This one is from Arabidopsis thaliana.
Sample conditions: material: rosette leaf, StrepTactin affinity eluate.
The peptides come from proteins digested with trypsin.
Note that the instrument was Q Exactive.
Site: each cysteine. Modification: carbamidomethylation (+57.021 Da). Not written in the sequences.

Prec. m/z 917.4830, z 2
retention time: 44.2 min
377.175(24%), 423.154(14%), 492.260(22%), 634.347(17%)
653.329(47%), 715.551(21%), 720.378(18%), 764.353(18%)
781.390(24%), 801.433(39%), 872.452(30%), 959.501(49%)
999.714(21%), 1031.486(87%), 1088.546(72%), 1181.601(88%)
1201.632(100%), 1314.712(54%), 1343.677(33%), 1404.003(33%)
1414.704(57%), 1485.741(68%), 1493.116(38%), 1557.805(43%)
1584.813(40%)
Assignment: YIGWILESAPVGIMER
Match confidence: fairly high, 90%
Alternative assignments: nothing close
Modifications: none
Theoretical neutral mass: 1832.9495 Da
Mass error: +1.1 ppm
Bonds covered: 6 of 15
Neutral mass: 1832.951 Da
Peak labels:
y7	801.433
y9	959.501
y10	1088.546
y11	1201.632
y12	1314.712
y14	1557.805